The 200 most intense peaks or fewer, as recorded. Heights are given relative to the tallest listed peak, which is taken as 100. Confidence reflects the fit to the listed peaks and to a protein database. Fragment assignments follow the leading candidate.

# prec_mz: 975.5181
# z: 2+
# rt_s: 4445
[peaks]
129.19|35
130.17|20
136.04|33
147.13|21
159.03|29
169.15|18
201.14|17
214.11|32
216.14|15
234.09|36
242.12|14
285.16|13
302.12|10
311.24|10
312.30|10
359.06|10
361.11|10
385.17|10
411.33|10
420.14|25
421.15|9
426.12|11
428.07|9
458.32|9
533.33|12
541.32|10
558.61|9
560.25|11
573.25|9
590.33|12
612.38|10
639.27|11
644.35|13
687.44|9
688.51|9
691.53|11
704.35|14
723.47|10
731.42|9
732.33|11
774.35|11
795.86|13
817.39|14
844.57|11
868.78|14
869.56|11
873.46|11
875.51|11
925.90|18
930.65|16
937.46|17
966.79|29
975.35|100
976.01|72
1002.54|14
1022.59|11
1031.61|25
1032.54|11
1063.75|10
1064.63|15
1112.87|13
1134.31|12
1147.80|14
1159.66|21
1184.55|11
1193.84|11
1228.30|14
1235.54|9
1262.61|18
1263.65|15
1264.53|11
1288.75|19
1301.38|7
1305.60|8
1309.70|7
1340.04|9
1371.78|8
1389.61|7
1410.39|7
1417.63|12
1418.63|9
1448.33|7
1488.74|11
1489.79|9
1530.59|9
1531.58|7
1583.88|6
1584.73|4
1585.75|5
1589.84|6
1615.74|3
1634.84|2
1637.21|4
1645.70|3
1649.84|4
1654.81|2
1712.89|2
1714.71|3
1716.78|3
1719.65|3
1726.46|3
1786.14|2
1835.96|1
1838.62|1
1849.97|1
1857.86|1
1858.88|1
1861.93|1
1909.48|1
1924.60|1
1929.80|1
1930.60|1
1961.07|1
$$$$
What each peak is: y1-H2O at 129.19, y1 at 147.13, immonium W at 159.03, b2 at 214.11, y2 at 234.09, b3 at 361.11, y3 at 420.14, y3 isotope at 421.15, y4 or b5 at 533.33, y5-NH3 at 573.25, y5 at 590.33, b6-H2O at 644.35, y6-NH3 at 687.44, y6 at 704.35, b7-NH3 at 774.35, y7 at 817.39, y16++ at 925.90, y8 at 930.65, prec-H2O++ at 966.79, y9 at 1031.61, y9 isotope at 1032.54, y10 at 1159.66, y11 at 1288.75, y12 or b13 at 1417.63, y13 at 1488.74, y13 isotope at 1489.79, y14 at 1589.84, b15 at 1716.78
Proposed sequence: VNFTAEEKTLINGLWSK
Estimated probability: 0.99
Formula: C89H140N22O27; Intensity explained: 34%; Observed mass: 1949.022 Da

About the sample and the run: Proteins were cut into peptides with trypsin. Instrument: Orbitrap Fusion (fragmentation by HCD). Fragment m/z values are accurate only to about 0.5.